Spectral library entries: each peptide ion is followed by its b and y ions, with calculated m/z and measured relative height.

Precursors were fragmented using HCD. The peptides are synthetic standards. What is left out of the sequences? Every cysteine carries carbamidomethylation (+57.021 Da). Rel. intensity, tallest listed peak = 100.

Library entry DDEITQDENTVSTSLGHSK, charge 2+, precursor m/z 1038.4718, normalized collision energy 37
x=231.061 y=84 b2,
x=234.145 y=14 y2,
x=360.104 y=100 b3,
x=371.204 y=24 y3,
x=428.225 y=41 y4,
x=473.188 y=8 b4,
x=541.309 y=16 y5,
x=574.235 y=10 b5,
x=628.341 y=17 y6,
x=729.389 y=15 y7,
x=816.421 y=58 y8,
x=915.489 y=13 y9,
x=1016.537 y=11 y10,
x=1130.580 y=6 y11,
x=1259.623 y=9 y12,
x=1374.650 y=14 y13,
x=1603.756 y=14 y15

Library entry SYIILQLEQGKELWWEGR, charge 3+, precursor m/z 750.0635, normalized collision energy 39
x=175.119 y=27 y1,
x=181.095 y=3 y3^2,
x=232.140 y=41 y2,
x=251.103 y=100 b2,
x=361.183 y=21 y3,
x=364.187 y=42 b3,
x=477.271 y=9 b4,
x=547.262 y=40 y4,
x=644.825 y=3 y10^2,
x=709.347 y=3 y11^2,
x=733.342 y=43 y5,
x=765.889 y=5 y12^2,
x=846.426 y=33 y6,
x=886.460 y=4 y14^2,
x=975.468 y=31 y7,
x=1103.563 y=14 y8,
x=1160.585 y=32 y9,
x=1288.643 y=17 y10,
x=1417.686 y=25 y11,
x=1530.770 y=12 y12

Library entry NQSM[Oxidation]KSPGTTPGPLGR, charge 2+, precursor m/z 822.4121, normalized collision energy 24
x=232.140 y=6 y2,
x=243.109 y=14 b2,
x=477.176 y=16 b4,
x=596.352 y=35 y6,
x=605.271 y=18 b5,
x=692.303 y=44 b6,
x=697.399 y=9 y7,
x=701.361 y=34 y14^2,
x=765.391 y=8 y15^2,
x=855.468 y=7 y9,
x=952.521 y=100 y10,
x=1039.553 y=52 y11,
x=1048.473 y=20 b10,
x=1167.648 y=15 y12

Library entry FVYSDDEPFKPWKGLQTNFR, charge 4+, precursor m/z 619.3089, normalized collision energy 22
x=175.119 y=1 y1,
x=247.144 y=20 b2,
x=410.207 y=1 b3,
x=537.278 y=1 y4,
x=540.300 y=1 y13^3,
x=583.314 y=1 y14^3,
x=621.656 y=2 y15^3,
x=623.838 y=1 y10^2,
x=659.999 y=3 y16^3,
x=665.337 y=1 y5,
x=689.009 y=13 y17^3,
x=743.364 y=100 y18^3,
x=776.387 y=6 y19^3,
x=809.946 y=1 y13^2,
x=835.442 y=1 y7,
x=874.468 y=1 y14^2

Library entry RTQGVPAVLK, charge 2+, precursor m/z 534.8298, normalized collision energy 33
x=147.113 y=41 y1,
x=258.156 y=1 b2,
x=260.197 y=41 y2,
x=271.656 y=4 b5^2,
x=320.182 y=16 b6^2,
x=355.701 y=8 b7^2,
x=359.265 y=6 y3,
x=386.215 y=1 b3,
x=405.235 y=3 b8^2,
x=430.302 y=1 y4,
x=443.236 y=3 b4,
x=527.355 y=11 y5,
x=542.305 y=33 b5,
x=639.357 y=1 b6,
x=710.394 y=72 b7,
x=809.463 y=100 b8,
x=912.551 y=2 y9,
x=922.547 y=36 b9

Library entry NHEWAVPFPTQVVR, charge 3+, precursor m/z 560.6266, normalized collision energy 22
x=175.119 y=1 y1,
x=252.109 y=2 b2,
x=274.187 y=1 y2,
x=319.638 y=3 b5^2,
x=350.211 y=46 y6^2,
x=369.172 y=10 b6^2,
x=373.256 y=1 y3,
x=381.152 y=3 b3,
x=417.698 y=28 b7^2,
x=423.745 y=1 y7^2,
x=472.272 y=85 y8^2,
x=491.233 y=4 b8^2,
x=501.314 y=4 y4,
x=521.806 y=2 y9^2,
x=539.759 y=1 b9^2,
x=567.231 y=3 b4,
x=602.362 y=7 y5,
x=638.268 y=52 b5,
x=699.415 y=86 y6,
x=703.846 y=1 b12^2,
x=737.337 y=100 b6,
x=846.483 y=9 y7,
x=943.536 y=37 y8,
x=981.458 y=15 b8